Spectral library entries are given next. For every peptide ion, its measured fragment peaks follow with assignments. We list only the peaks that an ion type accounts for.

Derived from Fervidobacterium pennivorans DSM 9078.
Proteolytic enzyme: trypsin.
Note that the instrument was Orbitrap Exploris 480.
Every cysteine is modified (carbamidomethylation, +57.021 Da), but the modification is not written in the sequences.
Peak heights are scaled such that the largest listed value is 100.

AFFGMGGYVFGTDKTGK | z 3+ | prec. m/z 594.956
120.0808 69 immonium F
129.1022 16 y1-H2O
130.0863 5 y1-NH3
136.0757 100 immonium Y
147.1128 11 y1
161.0744 2 GM-CO internal
177.1024 2 FG-CO internal
189.0687 2 GM internal
189.0870 2 TD-CO internal
191.1179 31 a2
204.1351 3 y2
205.0977 4 FG internal
217.0818 8 TD internal
219.1129 10 b2
246.0920 3 GMG internal
278.1142 4 GGY internal
305.1824 3 y3
409.1544 6 MGGY internal
427.2297 2 y8^2
433.2766 3 y4
548.3050 2 y5
615.3130 4 y12^2
649.3516 2 y6
688.3603 2 y7-H2O
706.3726 12 y7
709.3481 4 y14^2
782.8781 2 y15^2
835.4358 2 y8-H2O
853.4415 19 y8
952.5109 9 y9
1115.5796 2 y10
1172.6011 2 y11
1229.6117 5 y12
How sure: 99%

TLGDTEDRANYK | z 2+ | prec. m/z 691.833
129.1026 21 y1-H2O
130.0867 6 y1-NH3
136.0761 8 immonium Y
143.1180 4 LG-CO internal
147.1132 10 y1
171.1134 1 LG internal
187.1446 100 a2
215.1397 21 b2
272.1616 2 b3
274.1034 1 GDT internal
286.1402 1 LGD internal
310.1765 6 y2
387.1890 2 b4
424.2188 2 y3
495.2569 1 y4
498.7426 6 y8^2
556.2560 2 y9^2
584.7672 15 y10^2
632.2985 2 y11-H2O^2
634.3266 1 y5-NH3
641.3093 9 y11^2
651.3613 7 y5
682.8281 3 parent-H2O^2
766.3856 5 y6
888.4048 2 b8
895.4257 6 y7
959.4442 2 b9
979.4579 3 y8-NH3
996.4761 17 y8
1045.4932 2 a10
1055.4766 1 b10-H2O
1073.4879 9 b10
1094.4840 2 y9-NH3
1111.4998 7 y9
1150.5161 6 y10-H2O
1151.5063 11 y10-NH3
1168.5258 62 y10
1208.5620 4 a11
1236.5557 4 b11
How sure: 99%